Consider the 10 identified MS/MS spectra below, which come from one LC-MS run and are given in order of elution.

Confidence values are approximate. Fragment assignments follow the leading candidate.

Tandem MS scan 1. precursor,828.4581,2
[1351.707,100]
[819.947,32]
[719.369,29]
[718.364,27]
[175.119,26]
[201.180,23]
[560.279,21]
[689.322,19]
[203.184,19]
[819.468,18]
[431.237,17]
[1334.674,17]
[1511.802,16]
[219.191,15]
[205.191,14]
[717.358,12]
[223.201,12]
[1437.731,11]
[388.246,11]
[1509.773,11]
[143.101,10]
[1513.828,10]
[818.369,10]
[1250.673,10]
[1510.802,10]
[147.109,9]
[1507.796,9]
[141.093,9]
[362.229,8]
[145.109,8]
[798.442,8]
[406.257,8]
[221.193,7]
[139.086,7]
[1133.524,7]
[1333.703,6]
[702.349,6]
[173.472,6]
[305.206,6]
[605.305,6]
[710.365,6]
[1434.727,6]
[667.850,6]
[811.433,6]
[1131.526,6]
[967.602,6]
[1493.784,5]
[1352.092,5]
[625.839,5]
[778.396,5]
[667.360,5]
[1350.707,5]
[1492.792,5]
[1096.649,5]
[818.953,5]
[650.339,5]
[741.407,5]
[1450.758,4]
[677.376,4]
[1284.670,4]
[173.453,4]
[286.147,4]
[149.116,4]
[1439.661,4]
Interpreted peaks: y1+ +R 175.119; y3+ +QQ 431.237; y4+ +E 560.279; y5+ +E 689.322; y6+ +E 818.369; y7+ +K[iTRAQ8plex] 1250.673; y7++ 625.839; b1+ +[iTRAQ8plex]-T 406.257; b3+ +K[iTRAQ8plex]E 967.602; b4+ +E 1096.649; b6++ +EQ 677.376; b7++ +Q 741.407; y2-NH3+ 286.147; p-H2O++ 819.468; p-NH3++ 819.947
Hits:
  [iTRAQ8plex]-TK[iTRAQ8plex]EEEQQR 99%
Explained intensity: 26%

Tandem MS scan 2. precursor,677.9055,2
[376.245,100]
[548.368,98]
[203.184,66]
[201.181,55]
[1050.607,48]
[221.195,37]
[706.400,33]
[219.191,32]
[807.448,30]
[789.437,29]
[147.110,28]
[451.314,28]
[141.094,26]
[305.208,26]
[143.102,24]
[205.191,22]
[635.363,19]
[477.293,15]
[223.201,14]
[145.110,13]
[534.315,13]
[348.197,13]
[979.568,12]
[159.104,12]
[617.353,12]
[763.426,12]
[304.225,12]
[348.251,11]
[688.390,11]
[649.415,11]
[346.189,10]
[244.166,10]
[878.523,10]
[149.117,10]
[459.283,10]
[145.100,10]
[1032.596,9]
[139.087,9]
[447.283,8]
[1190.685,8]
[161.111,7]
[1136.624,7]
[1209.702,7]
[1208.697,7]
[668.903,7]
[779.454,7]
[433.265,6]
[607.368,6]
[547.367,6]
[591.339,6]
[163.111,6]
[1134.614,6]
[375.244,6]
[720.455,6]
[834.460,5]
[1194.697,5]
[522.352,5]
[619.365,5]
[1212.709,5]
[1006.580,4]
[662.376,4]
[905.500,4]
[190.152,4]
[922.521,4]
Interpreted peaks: y1+ +K[iTRAQ8plex] 451.314; y2+ +P 548.368; y3+ +T 649.415; y4+ +A 720.455; y6+ +GT 878.523; y7+ +T 979.568; b1+ +[iTRAQ8plex]-A 376.245; b2+ +T 477.293; b3+ +G 534.315; b4+ +T 635.363; b5+ +A 706.400; b6+ +T 807.448; b2-H2O+ 459.283; b4-H2O+ 617.353; b5-H2O+ 688.390; b6-H2O+ 789.437; a1+ 348.251; a4+ 607.368; a6+ 779.454; p-H2O++ 668.903
Hits:
  [iTRAQ8plex]-ATGTATPK[iTRAQ8plex] 99%
Explained intensity: 43%

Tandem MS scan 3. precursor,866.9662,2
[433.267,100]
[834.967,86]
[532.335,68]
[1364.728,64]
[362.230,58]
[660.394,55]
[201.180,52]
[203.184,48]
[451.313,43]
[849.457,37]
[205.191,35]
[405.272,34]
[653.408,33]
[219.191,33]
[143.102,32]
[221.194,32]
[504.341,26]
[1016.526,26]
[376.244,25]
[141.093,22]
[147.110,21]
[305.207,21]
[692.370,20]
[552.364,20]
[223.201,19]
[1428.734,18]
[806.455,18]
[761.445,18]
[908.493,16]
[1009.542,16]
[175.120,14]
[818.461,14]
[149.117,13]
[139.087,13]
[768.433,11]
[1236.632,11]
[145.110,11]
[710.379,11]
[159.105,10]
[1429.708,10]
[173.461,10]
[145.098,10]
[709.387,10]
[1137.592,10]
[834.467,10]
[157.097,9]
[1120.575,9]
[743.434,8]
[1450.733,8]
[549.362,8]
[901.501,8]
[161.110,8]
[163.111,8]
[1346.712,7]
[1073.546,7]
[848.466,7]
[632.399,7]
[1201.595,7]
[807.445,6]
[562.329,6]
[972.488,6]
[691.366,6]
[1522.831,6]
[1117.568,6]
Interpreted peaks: y1+ +K[iTRAQ8plex] 451.313; y2+ +T 552.364; y3+ +T 653.408; y4+ +D 768.433; y6+ +GM[Oxidation] 972.488; y7+ +T 1073.546; y8+ +Q 1201.595; b1+ +[iTRAQ8plex]-G 362.230; b2+ +A 433.267; b3+ +V 532.335; b4+ +Q 660.394; b5+ +T 761.445; b6+ +G 818.461; y6-CH4SO+ 908.493; y7-CH4SO+ 1009.542; y8-CH4SO+ 1137.592; b5-H2O+ 743.434; b7-CH4SO+ 901.501; b8-CH4SO+ 1016.526; b9-CH4SO+ 1117.568; a2+ 405.272; a3+ 504.341; a4+ 632.399; p-CH4SO++ 834.967
Hits:
  [iTRAQ8plex]-GAVQTGM[Oxidation]DTTK[iTRAQ8plex] 99%
Explained intensity: 49%

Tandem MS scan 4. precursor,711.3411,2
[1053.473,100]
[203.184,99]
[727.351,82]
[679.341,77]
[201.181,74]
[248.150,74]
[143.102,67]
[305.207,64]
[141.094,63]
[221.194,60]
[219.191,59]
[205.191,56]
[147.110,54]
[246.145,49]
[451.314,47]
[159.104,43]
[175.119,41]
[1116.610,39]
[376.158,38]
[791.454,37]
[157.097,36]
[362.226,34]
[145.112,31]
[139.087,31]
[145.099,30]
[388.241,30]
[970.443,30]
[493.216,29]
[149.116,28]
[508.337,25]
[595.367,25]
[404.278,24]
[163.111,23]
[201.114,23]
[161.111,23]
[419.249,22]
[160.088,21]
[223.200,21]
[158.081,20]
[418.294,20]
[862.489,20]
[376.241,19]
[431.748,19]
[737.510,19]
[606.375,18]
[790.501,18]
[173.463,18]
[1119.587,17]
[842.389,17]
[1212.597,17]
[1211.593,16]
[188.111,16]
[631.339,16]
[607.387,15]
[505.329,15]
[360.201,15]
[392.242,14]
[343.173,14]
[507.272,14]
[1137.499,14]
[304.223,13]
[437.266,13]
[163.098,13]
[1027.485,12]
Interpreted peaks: y1+ +R 175.119; y4+ +GGA 360.201; y5+ +F 507.272; y7+ +GY 727.351; y8+ +D 842.389; y9+ +Q 970.443; y4-NH3+ 343.173; b3-CH4SO+ 631.339
Hits:
  [iTRAQ8plex]-M[Oxidation]QDGYFGGAR 90%
Explained intensity: 11%

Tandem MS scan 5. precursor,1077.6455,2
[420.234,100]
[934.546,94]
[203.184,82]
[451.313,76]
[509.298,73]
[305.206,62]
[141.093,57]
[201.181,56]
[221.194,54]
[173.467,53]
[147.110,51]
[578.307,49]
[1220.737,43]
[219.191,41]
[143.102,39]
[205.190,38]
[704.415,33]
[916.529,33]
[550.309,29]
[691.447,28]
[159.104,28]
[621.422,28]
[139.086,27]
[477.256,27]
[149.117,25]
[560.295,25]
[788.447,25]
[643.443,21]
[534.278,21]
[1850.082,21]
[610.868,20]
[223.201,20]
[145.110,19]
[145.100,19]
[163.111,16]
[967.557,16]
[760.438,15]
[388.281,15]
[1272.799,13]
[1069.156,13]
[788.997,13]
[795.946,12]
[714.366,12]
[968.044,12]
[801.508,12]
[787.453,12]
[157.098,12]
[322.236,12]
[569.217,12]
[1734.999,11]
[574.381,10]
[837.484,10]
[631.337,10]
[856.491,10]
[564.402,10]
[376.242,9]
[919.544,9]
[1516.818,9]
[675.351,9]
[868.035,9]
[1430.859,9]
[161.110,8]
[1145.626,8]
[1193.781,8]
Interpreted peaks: y1+ +K[iTRAQ8plex] 451.313; y2+ +I 564.402; y3+ +G 621.422; y5+ +SE 837.484; y6+ +P 934.546; y9++ +PLK[iTRAQ8plex] 788.997; y11++ +GT 868.035; b1+ +[iTRAQ8plex]-D 420.234; b2+ +G 477.256; b3+ +T 578.307; b4+ +P 675.351; b5+ +L 788.447; b6+ +K[iTRAQ8plex] 1220.737; b6++ 610.868; b10++ 795.946; y6-H2O+ 916.529; b3-H2O+ 560.295; b9-NH3+ 1516.818; b10-NH3++ 787.453; a3+ 550.309; p-NH3++ 1069.156; internal-PLK[iTRAQ8plex] 643.443
Hits:
  [iTRAQ8plex]-DGTPLK[iTRAQ8plex]PSEGIK[iTRAQ8plex] 99%
Explained intensity: 38%

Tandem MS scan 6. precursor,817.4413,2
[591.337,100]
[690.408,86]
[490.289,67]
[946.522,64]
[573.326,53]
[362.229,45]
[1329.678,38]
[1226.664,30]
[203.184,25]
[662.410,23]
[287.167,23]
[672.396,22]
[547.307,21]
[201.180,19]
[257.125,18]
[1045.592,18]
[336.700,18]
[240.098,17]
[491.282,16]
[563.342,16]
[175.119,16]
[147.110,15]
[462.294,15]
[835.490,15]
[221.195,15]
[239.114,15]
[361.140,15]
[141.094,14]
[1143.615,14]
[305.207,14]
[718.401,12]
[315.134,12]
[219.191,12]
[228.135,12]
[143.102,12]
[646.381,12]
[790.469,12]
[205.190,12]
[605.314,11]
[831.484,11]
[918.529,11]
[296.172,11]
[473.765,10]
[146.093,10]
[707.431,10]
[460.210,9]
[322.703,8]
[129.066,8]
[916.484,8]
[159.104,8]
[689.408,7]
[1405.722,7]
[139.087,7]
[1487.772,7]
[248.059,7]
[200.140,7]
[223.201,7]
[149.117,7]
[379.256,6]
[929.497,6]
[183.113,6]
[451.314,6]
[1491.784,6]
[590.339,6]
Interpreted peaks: y1+ +R 175.119; y8+ 916.484; y11+ +GGI 1143.615; b1+ +[iTRAQ8plex]-G 362.229; b2+ +E 491.282; b4+ +GG 605.314; b5+ +I 718.401; b6+ +L 831.484; a5+ 690.408
Hits:
  [iTRAQ8plex]-GEGGILINSQGER 90%
Explained intensity: 19%

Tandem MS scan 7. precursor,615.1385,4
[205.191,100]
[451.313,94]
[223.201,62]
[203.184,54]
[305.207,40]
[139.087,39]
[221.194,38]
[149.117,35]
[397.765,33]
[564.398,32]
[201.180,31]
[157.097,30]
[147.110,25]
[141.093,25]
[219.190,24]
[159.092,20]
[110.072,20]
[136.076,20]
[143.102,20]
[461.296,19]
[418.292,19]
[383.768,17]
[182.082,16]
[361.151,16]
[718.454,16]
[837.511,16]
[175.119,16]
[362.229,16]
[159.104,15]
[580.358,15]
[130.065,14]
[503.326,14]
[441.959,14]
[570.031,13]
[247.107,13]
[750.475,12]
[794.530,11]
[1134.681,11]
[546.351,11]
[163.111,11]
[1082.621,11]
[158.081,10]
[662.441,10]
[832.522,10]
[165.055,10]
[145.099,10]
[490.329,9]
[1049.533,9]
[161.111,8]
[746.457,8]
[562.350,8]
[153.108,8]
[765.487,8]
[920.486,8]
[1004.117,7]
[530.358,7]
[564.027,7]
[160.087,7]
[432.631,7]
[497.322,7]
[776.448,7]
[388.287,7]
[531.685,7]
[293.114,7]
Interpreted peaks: y1+ +K[iTRAQ8plex] 451.313; y2+ +L 564.398; y3+ +W 750.475; y4+ +S 837.511; y7+ +PSI 1134.681; y9++ +PK[iTRAQ8plex] 832.522; b1+ +[iTRAQ8plex]-G 362.229; b2+ +K[iTRAQ8plex] 794.530; b2++ 397.765; b4++ +PK[iTRAQ8plex] 662.441; b4+++ 441.959; b6+++ +PS 503.326; b8+++ +IS 570.031; b10++ +WL 1004.117; imm W 159.092
Hits:
  [iTRAQ8plex]-GK[iTRAQ8plex]PK[iTRAQ8plex]PSISWLK[iTRAQ8plex] 99%
Explained intensity: 25%

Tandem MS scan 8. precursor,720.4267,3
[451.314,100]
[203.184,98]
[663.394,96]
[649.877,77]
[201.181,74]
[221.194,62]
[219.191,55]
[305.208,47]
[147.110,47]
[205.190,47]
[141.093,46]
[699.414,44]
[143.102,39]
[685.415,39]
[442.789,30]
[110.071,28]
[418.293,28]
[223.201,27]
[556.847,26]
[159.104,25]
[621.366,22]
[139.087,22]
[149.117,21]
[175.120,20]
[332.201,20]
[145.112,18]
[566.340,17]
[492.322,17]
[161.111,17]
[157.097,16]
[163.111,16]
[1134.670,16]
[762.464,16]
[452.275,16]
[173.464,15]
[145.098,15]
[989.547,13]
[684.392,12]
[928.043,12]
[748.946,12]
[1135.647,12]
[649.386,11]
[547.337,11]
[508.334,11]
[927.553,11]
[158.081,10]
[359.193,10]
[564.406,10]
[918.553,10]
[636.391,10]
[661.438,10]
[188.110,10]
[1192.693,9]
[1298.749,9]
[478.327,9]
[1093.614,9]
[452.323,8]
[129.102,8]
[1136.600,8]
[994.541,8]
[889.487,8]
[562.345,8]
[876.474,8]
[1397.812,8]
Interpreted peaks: y1+ +K[iTRAQ8plex] 451.314; y2+ +D 566.340; y3+ +P 663.394; y3++ 332.201; y4+ +V 762.464; y6+ +GV 918.553; b1+ +[iTRAQ8plex]-F 452.275; b2++ +K[iTRAQ8plex] 442.789; b3++ +V 492.322; b4++ +E 556.847; b5++ +E 621.366; b6+ +G 1298.749; b6++ 649.877; b7+ +V 1397.812; b7++ 699.414; b8++ +V 748.946
Hits:
  [iTRAQ8plex]-FK[iTRAQ8plex]VEEGVVPDK[iTRAQ8plex] 99%
Explained intensity: 33%

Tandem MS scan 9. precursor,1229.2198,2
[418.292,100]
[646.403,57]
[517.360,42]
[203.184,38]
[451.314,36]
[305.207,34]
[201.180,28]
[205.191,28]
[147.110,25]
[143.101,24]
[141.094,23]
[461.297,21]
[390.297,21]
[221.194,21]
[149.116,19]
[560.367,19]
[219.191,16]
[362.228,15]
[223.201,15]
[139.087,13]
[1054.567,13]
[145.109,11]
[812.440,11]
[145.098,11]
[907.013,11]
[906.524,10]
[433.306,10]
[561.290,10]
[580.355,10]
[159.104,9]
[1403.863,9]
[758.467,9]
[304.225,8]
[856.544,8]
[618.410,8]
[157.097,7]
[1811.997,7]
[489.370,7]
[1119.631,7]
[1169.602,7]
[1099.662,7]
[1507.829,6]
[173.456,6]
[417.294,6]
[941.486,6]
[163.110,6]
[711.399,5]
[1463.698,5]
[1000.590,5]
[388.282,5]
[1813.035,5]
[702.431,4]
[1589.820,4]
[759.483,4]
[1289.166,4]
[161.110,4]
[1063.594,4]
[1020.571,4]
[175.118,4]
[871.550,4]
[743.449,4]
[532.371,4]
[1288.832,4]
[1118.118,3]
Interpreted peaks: y1+ +K[iTRAQ8plex] 451.314; y2+ +E 580.355; y3+ +M 711.399; y4+ +T 812.440; y5+ +E 941.486; y6+ +I 1054.567; y7+ +D 1169.602; y10++ +PLK[iTRAQ8plex] 906.524; y12++ +VE 1020.571; b1+ +[iTRAQ8plex]-I 418.292; b2+ +V 517.360; b3+ +E 646.403; b4+ +P 743.449; b5+ +L 856.544; b6+ +K[iTRAQ8plex] 1288.832; b7+ +D 1403.863; b7++ 702.431; y1-H2O+ 433.306; a1+ 390.297; a2+ 489.370; a3+ 618.410; internal-PLK[iTRAQ8plex]D 758.467; internal-PLK[iTRAQ8plex]DI 871.550; internal-PLK[iTRAQ8plex]DIE 1000.590
Hits:
  [iTRAQ8plex]-IVEPLK[iTRAQ8plex]DIETMEK[iTRAQ8plex] 99%
Explained intensity: 44%

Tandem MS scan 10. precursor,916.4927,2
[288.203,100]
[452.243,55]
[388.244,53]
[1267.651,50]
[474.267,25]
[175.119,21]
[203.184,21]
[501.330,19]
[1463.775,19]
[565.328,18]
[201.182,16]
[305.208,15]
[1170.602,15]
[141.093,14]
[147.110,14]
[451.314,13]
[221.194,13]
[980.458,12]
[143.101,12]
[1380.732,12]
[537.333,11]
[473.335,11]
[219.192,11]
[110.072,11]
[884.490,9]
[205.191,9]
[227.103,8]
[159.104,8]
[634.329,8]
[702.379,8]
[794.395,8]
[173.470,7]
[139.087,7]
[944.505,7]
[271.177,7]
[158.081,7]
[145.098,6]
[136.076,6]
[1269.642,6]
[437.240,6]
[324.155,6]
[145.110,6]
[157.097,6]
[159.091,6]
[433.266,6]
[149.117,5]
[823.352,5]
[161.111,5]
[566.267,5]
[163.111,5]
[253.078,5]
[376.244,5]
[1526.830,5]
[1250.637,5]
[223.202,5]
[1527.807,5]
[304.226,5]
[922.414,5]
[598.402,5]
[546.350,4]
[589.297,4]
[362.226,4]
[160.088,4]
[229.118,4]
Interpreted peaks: y1+ +R 175.119; y2+ +L 288.203; y4+ +AD 474.267; y5+ +D 589.297; y6+ +L 702.379; y8+ +IE 944.505; y10+ +PE 1170.602; y11+ +P 1267.651; y11++ 634.329; y12+ +L 1380.732; b1+ +[iTRAQ8plex]-M[Oxidation] 452.243; b2+ +L 565.328; y2-NH3+ 271.177; y11-NH3+ 1250.637; a2+ 537.333; p-CH4SO++ 884.490; internal-PE 227.103; internal-LD 229.118; internal-PPE 324.155; internal-LPPE 437.240
Hits:
  [iTRAQ8plex]-M[Oxidation]LPPEIELDADLR 99%
Explained intensity: 47%

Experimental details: Sample source (organism): Sus scrofa domesticus. Sample conditions: run type: fraction series; strain: Duroc x Landrace x Large White crossbred; material: longissimus dorsi skeletal muscle; multiplexed diets: control (1.31% lysine), lysine deficiency (0.83% lysine), lysine rescue, pooled reference; fraction: 10. Digestion was done with trypsin. Acquisition details: instrument Orbitrap Fusion, fragmentation HCD.